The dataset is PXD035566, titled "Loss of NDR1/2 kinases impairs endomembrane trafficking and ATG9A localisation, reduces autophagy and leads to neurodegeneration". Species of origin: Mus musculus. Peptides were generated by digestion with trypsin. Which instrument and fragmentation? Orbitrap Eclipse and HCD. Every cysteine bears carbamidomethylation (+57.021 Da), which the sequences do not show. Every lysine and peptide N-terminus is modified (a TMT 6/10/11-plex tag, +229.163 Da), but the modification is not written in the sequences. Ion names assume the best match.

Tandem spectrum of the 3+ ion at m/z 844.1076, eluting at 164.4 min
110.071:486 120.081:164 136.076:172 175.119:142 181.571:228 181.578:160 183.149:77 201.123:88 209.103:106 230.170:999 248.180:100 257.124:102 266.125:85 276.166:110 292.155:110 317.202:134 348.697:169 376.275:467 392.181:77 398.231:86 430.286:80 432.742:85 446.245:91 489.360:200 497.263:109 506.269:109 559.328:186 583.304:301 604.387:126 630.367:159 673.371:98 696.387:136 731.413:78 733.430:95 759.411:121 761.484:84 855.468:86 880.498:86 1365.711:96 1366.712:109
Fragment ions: 376.275 y1+ +K, 489.360 y2+ +L, 604.387 y3+ +D, 733.430 y4+ +E, 880.498 y5+ +F, 317.202 b1+ +S, 446.245 b2+ +E, 583.304 b3+ +H, 292.155 b3++, 696.387 b4+ +I, 348.697 b4++, 398.231 b5++ +V, 506.269 b7++ +SE, 432.742 b6-H2O++, 497.263 b7-H2O++, 392.181 int. YID, 110.071 imm H, 120.081 imm F, 136.076 imm Y, 230.170 intact tag
Candidate peptides:
- SEHIVSEYIDTFFEDLK, very strong
Elemental formula: C111[13C]8H178N22[15N]2O36
Precursor mass error: -1.4 ppm
Explained intensity: 65%
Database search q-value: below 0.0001
From protein: Triple functional domain protein (Trio, Q0KL02)
Location: 2068-2084
Species: Mus musculus
Neutral mass: 2529.301 Da
Stretches of unproven order: S6-E7, Y8-F12